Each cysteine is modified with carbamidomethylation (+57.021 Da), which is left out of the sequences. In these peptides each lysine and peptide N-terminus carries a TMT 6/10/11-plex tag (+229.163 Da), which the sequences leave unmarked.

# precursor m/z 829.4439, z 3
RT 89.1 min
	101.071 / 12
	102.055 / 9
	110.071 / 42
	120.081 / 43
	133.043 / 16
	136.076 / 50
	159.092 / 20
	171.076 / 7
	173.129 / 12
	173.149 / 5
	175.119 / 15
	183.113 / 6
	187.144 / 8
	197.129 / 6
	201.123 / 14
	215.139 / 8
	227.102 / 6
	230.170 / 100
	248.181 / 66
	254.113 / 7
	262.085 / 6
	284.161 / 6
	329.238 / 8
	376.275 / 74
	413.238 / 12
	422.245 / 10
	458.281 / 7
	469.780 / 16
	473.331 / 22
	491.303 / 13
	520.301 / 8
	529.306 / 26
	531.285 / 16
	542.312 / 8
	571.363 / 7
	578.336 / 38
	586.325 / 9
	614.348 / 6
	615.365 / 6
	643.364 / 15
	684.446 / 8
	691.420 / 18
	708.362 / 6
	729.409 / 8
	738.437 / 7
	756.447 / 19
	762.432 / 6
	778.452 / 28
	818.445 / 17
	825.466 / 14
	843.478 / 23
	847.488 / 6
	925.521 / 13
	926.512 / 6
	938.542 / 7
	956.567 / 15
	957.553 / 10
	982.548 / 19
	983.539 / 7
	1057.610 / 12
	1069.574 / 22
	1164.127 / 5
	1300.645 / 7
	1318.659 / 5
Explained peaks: 101.071 [immonium Q], 120.081 [immonium F], 133.043 [immonium C(cam)], 230.170 [cleaved tag], 376.275 [y1], 491.303 [y2], 542.312 [b3], 578.336 [y3], 615.365 [a4], 643.364 [b4], 691.420 [y4], 738.437 [b5-H2O], 756.447 [b5], 778.452 [y5], 825.466 [b6-H2O], 843.478 [b6], 925.521 [y6], 956.567 [b7], 982.548 [y7], 1057.610 [b8], 1069.574 [y8]
Sequence: PSQTLSLTCTVSGFSLSDK
How sure: 0.99
PTMs: only the fixed ones | Chemical formula: C102[13C]8H182N24[15N]2O36S | Monoisotopic mass: 2485.3140 Da | Precursor error: -1.7 ppm | Backbone bonds with an ion: 14 of 18 | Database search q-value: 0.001 | Stretches of unproven order: P1-Q3, C9-V11

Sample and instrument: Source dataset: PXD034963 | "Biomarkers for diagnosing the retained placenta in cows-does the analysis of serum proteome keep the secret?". Species sampled: Bos taurus. Experimental condition: material: serum; time: 12-24 h after calving; mixed groups: retained placenta and physiologic puerperium samples plus pooled internal standard. The protein sample was treated with trypsin for digestion. Instrument for these spectra: Q Exactive.